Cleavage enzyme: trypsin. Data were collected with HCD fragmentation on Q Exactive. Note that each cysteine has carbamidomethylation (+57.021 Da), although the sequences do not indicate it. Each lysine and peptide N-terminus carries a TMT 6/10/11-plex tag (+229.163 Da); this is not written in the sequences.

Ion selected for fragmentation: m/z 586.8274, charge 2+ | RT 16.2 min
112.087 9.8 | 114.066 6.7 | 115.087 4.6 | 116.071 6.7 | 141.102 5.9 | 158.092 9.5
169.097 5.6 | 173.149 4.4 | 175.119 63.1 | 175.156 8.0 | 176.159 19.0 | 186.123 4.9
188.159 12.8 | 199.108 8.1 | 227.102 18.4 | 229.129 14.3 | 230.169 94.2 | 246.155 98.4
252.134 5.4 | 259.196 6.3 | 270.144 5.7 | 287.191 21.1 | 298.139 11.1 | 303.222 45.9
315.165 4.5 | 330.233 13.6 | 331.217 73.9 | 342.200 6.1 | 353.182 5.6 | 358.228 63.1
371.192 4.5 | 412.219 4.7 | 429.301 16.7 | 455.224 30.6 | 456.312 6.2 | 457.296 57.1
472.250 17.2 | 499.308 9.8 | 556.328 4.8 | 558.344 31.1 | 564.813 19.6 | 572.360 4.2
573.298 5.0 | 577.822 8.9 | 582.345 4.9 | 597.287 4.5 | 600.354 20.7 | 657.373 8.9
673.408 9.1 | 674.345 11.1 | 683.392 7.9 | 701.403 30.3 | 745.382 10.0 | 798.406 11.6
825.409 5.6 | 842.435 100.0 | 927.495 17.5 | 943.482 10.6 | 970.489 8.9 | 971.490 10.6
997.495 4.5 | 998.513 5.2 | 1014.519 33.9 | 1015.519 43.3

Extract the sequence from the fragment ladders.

In neutral form, the 2+ precursor at m/z 586.8274 has a mass of 1171.640 Da.

y ions read from the C-terminal end; the starting point is water plus a proton (19.018):
y1 175.119: +156.101 = R
y2 246.155: +71.036 = A
y4 472.250: +226.095 = a gap, perhaps E + P
y5 573.298: +101.048 = T
y6 674.345: +101.047 = T
y7 745.382: +71.037 = A
y8 842.435: +97.053 = P
Last y ion to whole peptide (MH+): 330.21 = T with the terminal +229.16

b series (read from the N-terminus; start 1.007, a proton):
b1 331.217: +330.210 = T with the terminal +229.16
b3 499.308: +168.091 = a gap, perhaps A + P
b4 600.354: +101.046 = T
b5 701.403: +101.049 = T
b7 927.495: +226.092 = a gap, perhaps E + P
Interval from the last b ion to the full peptide (MH+ less H2O): 227.14 = a gap, perhaps A + R, or L/I + N, or Q + V

Sequence with mass gaps: TPATT[226.092]AR.

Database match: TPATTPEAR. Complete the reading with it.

226.092 = PE (calculated 226.095)
The whole peptide comes to 1171.640 Da, against 1171.640 measured.

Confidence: 99%
Labelled peaks: [(175.119, "y1"), (246.155, "y2"), (472.250, "y4"), (573.298, "y5"), (674.345, "y6"), (745.382, "y7"), (842.435, "y8"), (331.217, "b1"), (499.308, "b3"), (600.354, "b4"), (701.403, "b5"), (927.495, "b7"), (158.092, "y1-NH3"), (229.129, "y2-NH3"), (455.224, "y4-NH3"), (825.409, "y8-NH3"), (582.345, "b4-H2O"), (683.392, "b5-H2O"), (303.222, "a1"), (572.360, "a4"), (673.408, "a5"), (577.822, "parent-H2O++"), (141.102, "int PA-CO"), (169.097, "int PA"), (199.108, "int TP"), (227.102, "int PE"), (252.134, "int PAT-H2O"), (270.144, "int PAT"), (298.139, "int PEA"), (371.192, "int PATT"), (597.287, "int PATTPE"), (112.087, "imm. R-NH3"), (230.169, "whole tag")]